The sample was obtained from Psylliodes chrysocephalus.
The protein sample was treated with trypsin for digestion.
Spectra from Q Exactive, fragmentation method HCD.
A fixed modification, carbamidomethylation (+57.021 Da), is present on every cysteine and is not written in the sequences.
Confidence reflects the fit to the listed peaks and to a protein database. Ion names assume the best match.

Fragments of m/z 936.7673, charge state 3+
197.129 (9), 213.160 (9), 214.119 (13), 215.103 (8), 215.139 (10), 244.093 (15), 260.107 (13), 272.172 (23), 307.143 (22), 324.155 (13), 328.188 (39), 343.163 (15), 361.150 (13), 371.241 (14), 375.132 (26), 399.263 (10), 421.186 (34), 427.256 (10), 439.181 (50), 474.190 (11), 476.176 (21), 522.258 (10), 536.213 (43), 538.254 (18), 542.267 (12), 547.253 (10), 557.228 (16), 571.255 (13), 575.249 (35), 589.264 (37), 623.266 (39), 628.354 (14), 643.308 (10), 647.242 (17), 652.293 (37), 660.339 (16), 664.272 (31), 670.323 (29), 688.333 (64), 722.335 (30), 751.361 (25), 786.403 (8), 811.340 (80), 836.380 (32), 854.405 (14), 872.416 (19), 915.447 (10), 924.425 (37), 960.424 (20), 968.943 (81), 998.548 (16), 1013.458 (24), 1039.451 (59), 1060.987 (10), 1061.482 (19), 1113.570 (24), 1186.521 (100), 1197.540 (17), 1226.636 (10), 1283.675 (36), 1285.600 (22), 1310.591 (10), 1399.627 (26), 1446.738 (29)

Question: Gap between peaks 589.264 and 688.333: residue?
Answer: The match is valine (V): gap 99.069, residue mass 99.068.

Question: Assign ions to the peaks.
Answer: [(197.129, "b2-H2O"), (214.119, "internal VN"), (215.103, "internal DV"), (215.139, "b2"), (244.093, "internal QD"), (260.107, "internal MQ"), (307.143, "y2"), (324.155, "internal PPE"), (343.163, "internal QDV"), (375.132, "internal MQD"), (421.186, "y3"), (439.181, "internal PPED"), (536.213, "y4"), (538.254, "internal PPEDV"), (571.255, "b5-H2O"), (589.264, "b5"), (623.266, "internal PSPPED"), (647.242, "y5-NH3"), (652.293, "internal PPEDVN"), (660.339, "a6"), (664.272, "y5"), (670.323, "b6-H2O"), (688.333, "b6"), (811.340, "y6"), (854.405, "b8-H2O"), (872.416, "b8"), (924.425, "y7"), (960.424, "y16-NH3 2+"), (968.943, "y16 2+"), (1039.451, "y8"), (1060.987, "y18 2+"), (1061.482, "y18 2+ iso1"), (1186.521, "y9"), (1310.591, "b12"), (1399.627, "y11")]

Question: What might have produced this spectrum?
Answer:
1. ITMQDVPSPPEDVNVFDIFQDNCK | 99%

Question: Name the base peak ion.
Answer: The signal at m/z 1186.521 corresponds to y9, namely the last 9 residues (FDIFQDNCK), charge 1+.

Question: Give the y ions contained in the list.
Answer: y2, y3, y4, y5, y6, y7, y8, y9, y11, y16 and y18.

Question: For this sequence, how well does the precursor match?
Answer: From the calculated m/z, 936.7667, an error of +0.7 ppm follows.